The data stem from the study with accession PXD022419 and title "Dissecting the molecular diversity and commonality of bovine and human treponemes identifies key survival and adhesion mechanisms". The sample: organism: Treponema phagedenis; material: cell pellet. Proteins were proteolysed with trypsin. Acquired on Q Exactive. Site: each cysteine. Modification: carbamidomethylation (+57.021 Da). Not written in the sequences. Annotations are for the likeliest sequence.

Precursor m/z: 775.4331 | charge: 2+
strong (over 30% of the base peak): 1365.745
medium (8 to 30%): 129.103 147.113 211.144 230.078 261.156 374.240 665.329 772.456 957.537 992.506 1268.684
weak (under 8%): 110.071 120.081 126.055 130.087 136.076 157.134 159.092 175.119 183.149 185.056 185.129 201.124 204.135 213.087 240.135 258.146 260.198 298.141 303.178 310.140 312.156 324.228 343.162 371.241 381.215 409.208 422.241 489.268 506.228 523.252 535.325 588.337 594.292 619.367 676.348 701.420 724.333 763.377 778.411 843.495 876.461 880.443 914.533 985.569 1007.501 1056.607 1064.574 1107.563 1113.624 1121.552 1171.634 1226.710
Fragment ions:
129.103	y1-H2O
130.087	y1-NH3
147.113	y1
157.134	a2
185.129	b2
204.135	y2
213.087	int. PD
261.156	y3
310.140	int. PPD
312.156	int. PDV
343.162	int. DLGG
374.240	y4
409.208	int. PPDV
489.268	y5
523.252	int. PPDVN
588.337	y6
594.292	int. PPDVNA
701.420	y7
772.456	y8
778.411	b8
843.495	y9
957.537	y10
1056.607	y11
1171.634	y12
1268.684	y13
1365.745	y14
Call: AIPPDVNAAIVDLGGK - 99%
Chemical formula: C69H116N18O22 | Error: +0.3 ppm | Matched intensity: 60% | Cleavages seen: 14 of 15 | Measured neutral mass: 1548.852 Da | Residues whose order the peaks leave open: A1-I2
Probable co-eluting peptide: LPLIQAENANLILK [z=2] - b2 211.144, y2 260.198, b3 324.228, y8 914.533, y9 985.569, b10 1064.574, y10 1113.624, y11 1226.710